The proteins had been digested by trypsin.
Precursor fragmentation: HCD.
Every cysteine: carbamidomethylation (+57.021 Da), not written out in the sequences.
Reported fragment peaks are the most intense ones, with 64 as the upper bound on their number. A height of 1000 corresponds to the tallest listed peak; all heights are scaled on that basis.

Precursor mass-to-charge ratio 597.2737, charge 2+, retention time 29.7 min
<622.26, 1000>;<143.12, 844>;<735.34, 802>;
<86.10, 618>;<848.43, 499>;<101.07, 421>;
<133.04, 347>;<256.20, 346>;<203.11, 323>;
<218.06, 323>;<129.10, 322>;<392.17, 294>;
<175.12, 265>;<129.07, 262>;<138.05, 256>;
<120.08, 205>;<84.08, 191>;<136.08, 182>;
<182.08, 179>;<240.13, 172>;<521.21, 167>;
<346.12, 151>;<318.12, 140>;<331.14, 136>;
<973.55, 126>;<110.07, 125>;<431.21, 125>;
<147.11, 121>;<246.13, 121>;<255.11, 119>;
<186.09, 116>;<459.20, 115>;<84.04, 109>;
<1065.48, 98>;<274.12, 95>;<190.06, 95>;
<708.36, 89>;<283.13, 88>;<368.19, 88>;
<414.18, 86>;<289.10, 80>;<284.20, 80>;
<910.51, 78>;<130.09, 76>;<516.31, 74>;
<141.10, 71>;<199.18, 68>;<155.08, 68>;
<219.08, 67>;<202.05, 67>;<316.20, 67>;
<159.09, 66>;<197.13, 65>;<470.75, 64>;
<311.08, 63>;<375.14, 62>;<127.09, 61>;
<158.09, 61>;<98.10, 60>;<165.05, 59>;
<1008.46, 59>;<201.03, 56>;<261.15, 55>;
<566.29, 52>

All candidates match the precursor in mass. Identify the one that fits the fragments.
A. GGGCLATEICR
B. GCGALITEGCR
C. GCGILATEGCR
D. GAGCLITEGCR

Answer D: GAGCLITEGCR.

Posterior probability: 0.99
Ion assignments: 175.12 y1 +R, 392.17 y3 +GC, 521.21 y4 +E, 622.26 y5 +T, 735.34 y6 +I, 848.43 y7 +L, 1008.46 y8 +C, 1065.48 y9 +G, 129.07 b2 +GA, 186.09 b3 +G, 346.12 b4 +C, 459.20 b5 +L, 318.12 y2-NH3, 375.14 y3-NH3, 101.07 a2, 158.09 a3, 431.21 a5, 190.06 internal GC-CO, 218.06 internal GC, 246.13 internal CL-CO, 274.12 internal CL, 289.10 internal AGC, 331.14 internal GCL, 84.04 Imm-E-H2O, 86.10 Imm-L/I, 133.04 Imm-C(cam)